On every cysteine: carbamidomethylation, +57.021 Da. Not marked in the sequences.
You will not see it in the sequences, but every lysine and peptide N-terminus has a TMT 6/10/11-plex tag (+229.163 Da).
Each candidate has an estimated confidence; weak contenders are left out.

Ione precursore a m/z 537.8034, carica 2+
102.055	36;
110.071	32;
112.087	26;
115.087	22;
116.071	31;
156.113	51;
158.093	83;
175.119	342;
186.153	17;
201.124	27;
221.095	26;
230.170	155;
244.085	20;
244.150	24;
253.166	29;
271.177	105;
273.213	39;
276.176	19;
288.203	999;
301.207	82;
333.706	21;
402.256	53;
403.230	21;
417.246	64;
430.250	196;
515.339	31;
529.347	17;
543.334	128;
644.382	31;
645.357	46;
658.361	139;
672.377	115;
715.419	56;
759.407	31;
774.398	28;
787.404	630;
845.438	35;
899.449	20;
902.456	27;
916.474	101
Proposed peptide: AELEDLR, moderate
Measured neutral mass: 1073.592 Da
Assignments: 175.12 y1 | 288.20 y2 | 403.23 y3 | 645.36 y5 | 774.40 y6 | 301.21 b1 | 430.25 b2 | 543.33 b3 | 672.38 b4 | 787.40 b5 | 158.09 y1-NH3 | 271.18 y2-NH3 | 273.21 a1 | 402.26 a2 | 515.34 a3 | 644.38 a4 | 759.41 a5 | 102.06 imm(E) | 112.09 imm(R-NH3) | 230.17 cleaved tag

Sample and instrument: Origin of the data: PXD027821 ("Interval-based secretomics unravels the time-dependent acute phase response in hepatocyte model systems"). The origin of the sample is Homo sapiens. Experimental condition: material: secretome (cell culture supernatant). Peptides were generated by digestion with trypsin. MS used: Q Exactive.